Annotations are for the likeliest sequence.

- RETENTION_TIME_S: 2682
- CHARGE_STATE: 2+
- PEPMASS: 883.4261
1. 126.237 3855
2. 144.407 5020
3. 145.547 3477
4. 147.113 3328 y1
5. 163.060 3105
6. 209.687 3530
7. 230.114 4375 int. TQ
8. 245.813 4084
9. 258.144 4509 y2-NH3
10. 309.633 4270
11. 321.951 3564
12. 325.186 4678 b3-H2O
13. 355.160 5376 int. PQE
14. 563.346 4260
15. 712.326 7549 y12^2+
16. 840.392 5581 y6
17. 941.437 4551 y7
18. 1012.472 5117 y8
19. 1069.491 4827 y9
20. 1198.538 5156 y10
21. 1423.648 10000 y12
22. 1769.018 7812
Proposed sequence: ITQPQEGATYEC[Carbamidomethyl]IQK 99%
Molecular formula: C75H120N20O27S
Precursor error: +1.4 ppm
Intensity explained: 60%
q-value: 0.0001
Observed mass: 1764.838 Da

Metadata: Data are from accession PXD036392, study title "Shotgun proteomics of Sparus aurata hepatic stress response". Species of origin: Sparus aurata. Conditions of this sample: material: liver; trial: net handling; time: 45 days. Enzymatic digestion was performed using trypsin. Acquisition instrument: Q Exactive.